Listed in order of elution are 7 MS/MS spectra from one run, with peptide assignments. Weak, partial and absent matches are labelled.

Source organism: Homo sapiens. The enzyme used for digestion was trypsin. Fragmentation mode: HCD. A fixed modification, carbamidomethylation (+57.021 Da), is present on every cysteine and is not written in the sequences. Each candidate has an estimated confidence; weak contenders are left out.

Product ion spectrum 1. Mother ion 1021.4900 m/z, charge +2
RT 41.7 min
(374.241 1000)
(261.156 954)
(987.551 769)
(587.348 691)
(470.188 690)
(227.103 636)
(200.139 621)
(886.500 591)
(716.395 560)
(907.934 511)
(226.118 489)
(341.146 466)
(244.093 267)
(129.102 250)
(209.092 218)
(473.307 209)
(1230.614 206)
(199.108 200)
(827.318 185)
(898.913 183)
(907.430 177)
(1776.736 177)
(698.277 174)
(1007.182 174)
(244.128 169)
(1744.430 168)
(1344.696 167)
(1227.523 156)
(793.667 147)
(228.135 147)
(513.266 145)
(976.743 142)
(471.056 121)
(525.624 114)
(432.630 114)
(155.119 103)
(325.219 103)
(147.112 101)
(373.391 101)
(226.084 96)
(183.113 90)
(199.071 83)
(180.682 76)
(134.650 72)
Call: NLPEN(+0.98)ENNETGLENVINK
Confidence: 0.70
Other candidates: NLPENENNETGLENVINK picked at isotope +1 (0.20); NLPENEN(+0.98)NETGLENVINK (0.05)
From protein: E3 ubiquitin-protein ligase UBR1 (UBR1, Q8IWV7)
Assignments for the first candidate: {"y1 +K": 147.112, "y2 +N": 261.156, "y3 +I": 374.241, "y4 +V": 473.307, "y5 +N": 587.348, "y6 +E": 716.395, "y8 +GL": 886.500, "y9 +T": 987.551, "y11 +NE": 1230.614, "y12 +N": 1344.696, "y16 2+": 907.934, "b2 +NL": 228.135, "y1-H2O": 129.102, "y2-NH3": 244.128, "y16-H2O 2+": 898.913, "a2": 200.139, "PE-CO internal": 199.108, "PE-H2O internal": 209.092, "EN-H2O internal": 226.084, "PE internal": 227.103, "EN internal": 244.093}

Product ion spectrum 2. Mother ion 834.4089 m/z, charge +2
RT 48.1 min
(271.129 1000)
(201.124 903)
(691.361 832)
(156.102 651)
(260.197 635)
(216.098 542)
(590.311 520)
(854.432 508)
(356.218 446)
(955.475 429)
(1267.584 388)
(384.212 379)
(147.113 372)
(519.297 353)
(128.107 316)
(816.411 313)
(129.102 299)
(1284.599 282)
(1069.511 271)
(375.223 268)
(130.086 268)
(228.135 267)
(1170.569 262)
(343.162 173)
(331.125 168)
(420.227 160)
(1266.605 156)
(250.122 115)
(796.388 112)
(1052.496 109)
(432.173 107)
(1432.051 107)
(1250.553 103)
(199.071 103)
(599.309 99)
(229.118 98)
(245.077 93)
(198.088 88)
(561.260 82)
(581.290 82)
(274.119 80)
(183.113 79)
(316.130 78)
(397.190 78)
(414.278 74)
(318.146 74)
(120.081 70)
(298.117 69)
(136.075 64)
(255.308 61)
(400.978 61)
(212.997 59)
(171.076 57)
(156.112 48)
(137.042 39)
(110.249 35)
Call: (+42.01)-LDINTNTYTSQDLK
Confidence: 0.99
Mods: acetylation on the N-terminus | Elemental formula: C71H114N18O28 | Theoretical neutral mass: 1666.8050 Da | Cleavages seen: 12 of 13 | From protein: Nucleotide exchange factor SIL1 (SIL1, Q9H173)
Assignments: {"y1 +K": 147.113, "y2 +L": 260.197, "y3 +D": 375.223, "y5 +SQ": 590.311, "y6 +T": 691.361, "y7 +Y": 854.432, "y8 +T": 955.475, "y9 +N": 1069.511, "y10 +T": 1170.569, "y11 +N": 1284.599, "b1 +(+42.01)-L": 156.102, "b2 +D": 271.129, "b3 +I": 384.212, "b5 +NT": 599.309, "y1-H2O": 129.102, "y1-NH3": 130.086, "y9-NH3": 1052.496, "y11-H2O": 1266.605, "y11-NH3": 1267.584, "b5-H2O": 581.290, "b7-H2O": 796.388, "a1": 128.107, "a3": 356.218, "NT-H2O internal": 198.088, "DI-CO internal": 201.124, "NT internal": 216.098, "IN internal": 228.135, "DI internal": 229.118, "SQD internal": 331.125, "DIN internal": 343.162, "TSQD internal": 432.173, "immonium Y": 136.075}

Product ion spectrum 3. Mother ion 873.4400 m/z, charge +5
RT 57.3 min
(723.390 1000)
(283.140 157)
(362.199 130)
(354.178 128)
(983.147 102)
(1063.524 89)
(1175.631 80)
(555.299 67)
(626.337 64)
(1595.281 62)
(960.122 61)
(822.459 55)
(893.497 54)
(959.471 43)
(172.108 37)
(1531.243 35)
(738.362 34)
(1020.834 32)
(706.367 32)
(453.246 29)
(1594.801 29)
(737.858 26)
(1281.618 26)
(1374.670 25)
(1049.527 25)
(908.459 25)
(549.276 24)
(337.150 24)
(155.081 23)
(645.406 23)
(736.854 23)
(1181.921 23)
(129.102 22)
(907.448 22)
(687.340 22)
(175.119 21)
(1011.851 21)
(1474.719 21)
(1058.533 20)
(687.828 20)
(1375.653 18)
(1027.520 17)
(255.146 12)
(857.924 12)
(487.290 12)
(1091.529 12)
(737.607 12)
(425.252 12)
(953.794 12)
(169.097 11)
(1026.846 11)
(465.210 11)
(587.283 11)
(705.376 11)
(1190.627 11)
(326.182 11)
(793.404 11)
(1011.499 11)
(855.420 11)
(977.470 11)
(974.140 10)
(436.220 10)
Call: KETKAEEELDAEVLEVFHPTHEWQALQPGQAVPAGSHVR
Confidence: 0.99
Mods: none | Elemental formula: C193H296N54O62 | Theoretical neutral mass: 4362.1669 Da | Cleavages seen: 20 of 38 | From protein: Nucleotide exchange factor SIL1 (SIL1, Q9H173)
Assignments: {"y1 +R": 175.119, "y5": 555.299, "y6 +A": 626.337, "y7 +P": 723.390, "y7 2+": 362.199, "y8 +V": 822.459, "y9 +A": 893.497, "y12 +PGQ": 1175.631, "b4": 487.290, "b9": 1058.533, "b10 2+ +D": 587.283, "b13 2+ +AEV": 736.854, "b14 2+ +L": 793.404, "b15 2+ +E": 857.924, "b16 2+ +V": 907.448, "b18 2+ +FH": 1049.527, "b22 2+": 1281.618, "b23 2+ +W": 1374.670, "b24 3+ +Q": 959.471, "b25 3+ +A": 983.147, "b26 3+ +L": 1020.834, "b27 2+ +Q": 1594.801, "b27 3+": 1063.524, "y7-H2O": 705.376, "y7-NH3": 706.367, "PG internal": 155.081, "PA internal": 169.097, "QPG internal": 283.140, "PGQA internal": 354.178, "PGQAV internal": 453.246, "PTHE internal": 465.210, "PAGSHV internal": 549.276}

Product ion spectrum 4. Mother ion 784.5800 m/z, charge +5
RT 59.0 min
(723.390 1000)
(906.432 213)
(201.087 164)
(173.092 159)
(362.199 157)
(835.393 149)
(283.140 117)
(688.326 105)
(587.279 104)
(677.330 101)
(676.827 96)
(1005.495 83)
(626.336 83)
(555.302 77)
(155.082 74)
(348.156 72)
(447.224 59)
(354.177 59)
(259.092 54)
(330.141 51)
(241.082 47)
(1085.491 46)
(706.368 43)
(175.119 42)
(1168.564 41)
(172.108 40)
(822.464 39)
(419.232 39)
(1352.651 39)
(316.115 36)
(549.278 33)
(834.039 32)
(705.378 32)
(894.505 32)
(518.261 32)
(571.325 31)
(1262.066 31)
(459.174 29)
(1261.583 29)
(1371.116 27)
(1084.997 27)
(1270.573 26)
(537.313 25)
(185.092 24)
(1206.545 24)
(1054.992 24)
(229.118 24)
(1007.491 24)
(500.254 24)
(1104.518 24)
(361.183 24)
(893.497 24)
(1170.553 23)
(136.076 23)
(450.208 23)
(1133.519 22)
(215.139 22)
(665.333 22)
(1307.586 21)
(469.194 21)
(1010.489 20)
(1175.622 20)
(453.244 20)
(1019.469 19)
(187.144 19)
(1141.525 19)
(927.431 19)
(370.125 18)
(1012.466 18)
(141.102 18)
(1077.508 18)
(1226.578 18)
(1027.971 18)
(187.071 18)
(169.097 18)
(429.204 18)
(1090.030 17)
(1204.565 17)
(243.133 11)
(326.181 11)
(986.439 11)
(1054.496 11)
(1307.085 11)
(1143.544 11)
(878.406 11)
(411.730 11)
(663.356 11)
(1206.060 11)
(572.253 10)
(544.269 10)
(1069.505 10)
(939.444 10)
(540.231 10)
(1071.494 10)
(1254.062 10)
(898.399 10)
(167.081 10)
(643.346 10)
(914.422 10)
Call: (+42.01)-AEEELDAEVLEVFHPTHEWQALQPGQAVPAGSHVR
Confidence: 0.90
Mods: acetylation on the N-terminus | Elemental formula: C174H260N48O56 | Theoretical neutral mass: 3917.8973 Da | Cleavages seen: 9 of 34 | From protein: Nucleotide exchange factor SIL1 (SIL1, Q9H173)
Assignments: {"y1 +R": 175.119, "y5": 555.302, "y6 +A": 626.336, "y7 +P": 723.390, "y7 2+": 362.199, "y8 +V": 822.464, "y8 2+": 411.730, "y9 +A": 893.497, "y12 +PGQ": 1175.622, "b10": 1141.525, "b11 +E": 1270.573, "y7-H2O": 705.378, "y7-NH3": 706.368, "y13-H2O 2+": 643.346, "QPG internal": 283.140, "DAE internal": 316.115, "PGQA internal": 354.177, "PAGSH internal": 450.208, "PGQAV internal": 453.244, "PAGSHV internal": 549.278}

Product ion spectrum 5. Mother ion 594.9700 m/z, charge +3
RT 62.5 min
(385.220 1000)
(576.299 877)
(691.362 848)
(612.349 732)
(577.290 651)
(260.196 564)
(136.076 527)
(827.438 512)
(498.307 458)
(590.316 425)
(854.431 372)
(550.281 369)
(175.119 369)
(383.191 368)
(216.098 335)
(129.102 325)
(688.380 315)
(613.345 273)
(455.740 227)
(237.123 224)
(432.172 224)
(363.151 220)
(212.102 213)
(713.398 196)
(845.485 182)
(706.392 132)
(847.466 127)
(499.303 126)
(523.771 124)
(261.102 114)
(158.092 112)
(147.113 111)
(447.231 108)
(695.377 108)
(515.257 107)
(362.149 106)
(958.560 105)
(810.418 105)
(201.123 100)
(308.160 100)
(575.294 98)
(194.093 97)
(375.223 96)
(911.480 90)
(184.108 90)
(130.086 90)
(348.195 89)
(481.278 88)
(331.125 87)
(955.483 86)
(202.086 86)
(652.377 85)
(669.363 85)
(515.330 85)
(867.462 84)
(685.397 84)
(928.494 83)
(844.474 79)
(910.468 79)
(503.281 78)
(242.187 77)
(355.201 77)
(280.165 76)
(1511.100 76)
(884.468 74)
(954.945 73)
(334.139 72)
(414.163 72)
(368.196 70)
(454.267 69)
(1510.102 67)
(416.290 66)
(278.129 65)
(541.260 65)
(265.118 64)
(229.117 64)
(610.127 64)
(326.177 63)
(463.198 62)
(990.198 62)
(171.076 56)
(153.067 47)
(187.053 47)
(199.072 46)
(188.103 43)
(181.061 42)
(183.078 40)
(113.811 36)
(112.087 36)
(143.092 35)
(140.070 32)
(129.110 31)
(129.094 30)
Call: RLDINTNTYTSQDLK picked at isotope +1
Confidence: 0.90
Mods: none | Elemental formula: C75H124N22O28 | Theoretical neutral mass: 1780.8955 Da | Cleavages seen: 12 of 14 | From protein: Nucleotide exchange factor SIL1 (SIL1, Q9H173)
Assignments: {"y1 +K": 147.113, "y2 +L": 260.196, "y3 +D": 375.223, "y4 +Q": 503.281, "y5 +S": 590.316, "y6 +T": 691.362, "y7 +Y": 854.431, "y8 +T": 955.483, "b3 +RLD": 385.220, "b4 +I": 498.307, "b5 +N": 612.349, "b6 +T": 713.398, "b7 +N": 827.438, "b8 +T": 928.494, "y1-H2O": 129.102, "y1-NH3": 130.086, "y2-H2O": 242.187, "b3-NH3": 368.196, "b3-H2O 2+": 184.108, "b4-NH3": 481.278, "b6-H2O": 695.377, "b6-H2O 2+": 348.195, "b7-NH3": 810.418, "b8-H2O": 910.468, "b8-H2O 2+": 455.740, "a6": 685.397, "NT-CO internal": 188.103, "LD-CO internal": 201.123, "NT internal": 216.098, "LD internal": 229.117, "TY-CO internal": 237.123, "TY internal": 265.118, "SQD internal": 331.125, "TSQD internal": 432.172, "immonium R-NH3": 112.087, "immonium Y": 136.076}

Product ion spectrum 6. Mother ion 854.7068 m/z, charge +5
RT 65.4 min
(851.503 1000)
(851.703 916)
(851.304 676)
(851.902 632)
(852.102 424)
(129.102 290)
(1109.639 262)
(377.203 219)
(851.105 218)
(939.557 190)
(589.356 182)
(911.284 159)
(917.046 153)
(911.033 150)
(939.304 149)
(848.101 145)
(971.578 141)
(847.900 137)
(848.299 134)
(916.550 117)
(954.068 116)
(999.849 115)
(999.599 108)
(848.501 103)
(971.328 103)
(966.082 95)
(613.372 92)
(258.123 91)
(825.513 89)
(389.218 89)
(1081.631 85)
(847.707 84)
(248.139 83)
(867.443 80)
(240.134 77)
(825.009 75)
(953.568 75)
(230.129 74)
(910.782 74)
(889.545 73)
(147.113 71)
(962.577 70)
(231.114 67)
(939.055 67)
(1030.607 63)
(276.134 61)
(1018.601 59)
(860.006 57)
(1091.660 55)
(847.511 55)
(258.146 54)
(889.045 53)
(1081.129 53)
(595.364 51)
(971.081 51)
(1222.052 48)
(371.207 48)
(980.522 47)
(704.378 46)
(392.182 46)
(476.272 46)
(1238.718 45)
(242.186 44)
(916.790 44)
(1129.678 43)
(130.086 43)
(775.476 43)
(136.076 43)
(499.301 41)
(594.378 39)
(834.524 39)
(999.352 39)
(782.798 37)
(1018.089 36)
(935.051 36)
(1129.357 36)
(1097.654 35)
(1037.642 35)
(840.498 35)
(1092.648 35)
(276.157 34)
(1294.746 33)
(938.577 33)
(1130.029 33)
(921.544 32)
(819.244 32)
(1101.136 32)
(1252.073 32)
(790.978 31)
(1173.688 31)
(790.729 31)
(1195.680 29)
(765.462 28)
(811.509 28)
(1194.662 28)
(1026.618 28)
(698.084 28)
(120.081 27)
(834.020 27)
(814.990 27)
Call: QFLKLGGLQVLRTLVQEKGTEVLAVRVVTLLYDLVTEK
Confidence: 0.99
Mods: none | Elemental formula: C196H334N50O55 | Theoretical neutral mass: 4268.4876 Da | Cleavages seen: 19 of 37 | From protein: Nucleotide exchange factor SIL1 (SIL1, Q9H173)
Assignments: {"y1 +K": 147.113, "y2 +E": 276.157, "y3 +T": 377.203, "y4 +V": 476.272, "y5 +L": 589.356, "y6 +D": 704.378, "y7 +Y": 867.443, "y8 +L": 980.522, "y10 +TL": 1194.662, "y15 2+": 860.006, "y16 2+ +L": 916.550, "y17 2+ +V": 966.082, "y18 2+ +E": 1030.607, "y19 2+ +T": 1081.129, "y20 2+ +G": 1109.639, "y21 2+ +K": 1173.688, "y21 3+": 782.798, "b2 +QF": 276.134, "b3 +L": 389.218, "b15 2+": 834.020, "b17 2+ +QE": 962.577, "b18 2+ +K": 1026.618, "y1-H2O": 129.102, "y1-NH3": 130.086, "y2-H2O": 258.146, "y4-NH3 2+": 230.129, "y20-NH3 2+": 1101.136, "b2-H2O": 258.123, "b3-H2O": 371.207, "b4-H2O": 499.301, "b5-NH3": 613.372, "b8-NH3": 840.498, "b14-H2O 2+": 775.476, "b15-H2O 2+": 825.009, "b15-NH3 2+": 825.513, "b16-H2O 2+": 889.045, "b16-NH3 2+": 889.545, "b17-H2O 2+": 953.568, "b17-NH3 2+": 954.068, "a2": 248.139, "precursor-H2O 5+": 851.105, "precursor-NH3 5+": 851.304, "LK internal": 242.186, "LYD internal": 392.182, "immonium F": 120.081, "immonium Y": 136.076, "b15 2+ iso1": 834.524, "precursor-NH3 5+ iso1": 851.503, "precursor-NH3 5+ iso2": 851.703, "precursor-NH3 5+ iso3": 851.902, "y16 2+ iso1": 917.046, "y19 2+ iso1": 1081.631}

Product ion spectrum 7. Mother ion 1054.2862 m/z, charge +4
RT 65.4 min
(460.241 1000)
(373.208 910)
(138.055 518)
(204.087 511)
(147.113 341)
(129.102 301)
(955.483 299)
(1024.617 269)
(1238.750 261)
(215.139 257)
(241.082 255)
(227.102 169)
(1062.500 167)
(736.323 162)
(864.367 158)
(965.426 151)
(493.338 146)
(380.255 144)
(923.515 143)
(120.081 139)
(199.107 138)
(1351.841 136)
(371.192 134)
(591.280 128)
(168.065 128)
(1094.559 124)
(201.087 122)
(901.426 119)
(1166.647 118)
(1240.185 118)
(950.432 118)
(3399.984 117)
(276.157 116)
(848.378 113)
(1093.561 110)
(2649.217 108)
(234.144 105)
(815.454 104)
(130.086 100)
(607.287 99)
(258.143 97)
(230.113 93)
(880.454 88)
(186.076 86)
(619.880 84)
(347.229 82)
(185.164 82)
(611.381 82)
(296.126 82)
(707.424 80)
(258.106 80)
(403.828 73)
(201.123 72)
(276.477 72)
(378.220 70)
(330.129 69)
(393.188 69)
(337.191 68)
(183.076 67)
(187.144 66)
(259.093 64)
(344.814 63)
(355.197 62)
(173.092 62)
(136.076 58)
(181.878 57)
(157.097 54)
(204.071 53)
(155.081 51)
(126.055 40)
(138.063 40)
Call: GTEVLAVRVVTLLYDLVTEKMFAEEEAELTQEM(+15.99)SPEK
Confidence: 0.75
Other candidates: GTEVLAVRVVTLLYDLVTEKM(+15.99)FAEEEAELTQEMSPEK (0.10)
From protein: Nucleotide exchange factor SIL1 (SIL1, Q9H173)
Assignments for the first candidate: {"y1 +K": 147.113, "y2 +E": 276.157, "y3 +P": 373.208, "y4 +S": 460.241, "y5 +M(+15.99)": 607.287, "y6 +E": 736.323, "y7 +Q": 864.367, "y8 +T": 965.426, "b10": 1024.617, "b12 +TL": 1238.750, "b12 2+": 619.880, "b13 +L": 1351.841, "b15 2+ +YD": 815.454, "y1-H2O": 129.102, "y1-NH3": 130.086, "y2-H2O": 258.143, "y3-H2O": 355.197, "y8-CH4SO": 901.426, "AEE internal": 330.129, "immonium F": 120.081, "immonium Y": 136.076}